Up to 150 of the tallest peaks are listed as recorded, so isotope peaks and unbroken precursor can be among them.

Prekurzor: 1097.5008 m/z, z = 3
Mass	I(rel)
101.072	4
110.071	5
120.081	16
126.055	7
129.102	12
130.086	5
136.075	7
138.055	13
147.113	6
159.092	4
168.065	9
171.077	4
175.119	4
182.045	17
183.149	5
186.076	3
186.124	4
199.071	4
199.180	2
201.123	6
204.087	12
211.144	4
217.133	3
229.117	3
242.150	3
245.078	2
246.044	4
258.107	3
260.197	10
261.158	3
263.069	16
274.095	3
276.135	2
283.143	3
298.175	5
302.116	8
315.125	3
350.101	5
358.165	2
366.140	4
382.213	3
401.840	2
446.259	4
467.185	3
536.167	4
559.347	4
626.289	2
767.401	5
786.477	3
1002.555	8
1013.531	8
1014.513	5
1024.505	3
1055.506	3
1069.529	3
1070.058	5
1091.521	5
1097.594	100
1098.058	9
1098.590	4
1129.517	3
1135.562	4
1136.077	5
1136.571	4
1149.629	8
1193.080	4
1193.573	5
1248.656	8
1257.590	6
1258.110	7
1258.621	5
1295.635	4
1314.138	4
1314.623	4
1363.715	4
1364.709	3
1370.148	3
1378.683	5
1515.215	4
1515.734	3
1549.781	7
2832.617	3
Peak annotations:
147.11	y1
260.20	y2
446.26	y4
559.35	y5
786.48	y7
1002.56	y9
1149.63	y10
1363.72	y12
1549.78	y13
1070.06	y18²⁺
1135.56	y19²⁺
1193.08	y20²⁺
1257.59	y21²⁺
1314.14	y22²⁺
263.07	b2
350.10	b3
536.17	b5
129.10	y1-H2O
130.09	y1-NH3
199.07	b2-CH4SO
101.07	immonium Q
120.08	immonium F
159.09	immonium W
1193.57	y20²⁺ 13C
1364.71	y12 13C
Shortlist:
1) DM[Oxidation]SGEQIEDMFEQGKWDVFSENLLADLK | 0.99
PTMs: oxidation on M2
Theoretical neutral mass: 3289.4795 Da
Error: +0.3 ppm
Share of listed intensity explained: 30%
Bonds covered: 17 of 27
Protein: Syntaxin-11 (Stx11, Q9D3G5)
Location: 171-198

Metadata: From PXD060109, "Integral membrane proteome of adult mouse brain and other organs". The sample originates from Mus musculus. The sample: genotype: wild type; material: spleen; extract: integral membrane fraction (carbonate-extracted); time: adult. Digestion enzyme: trypsin.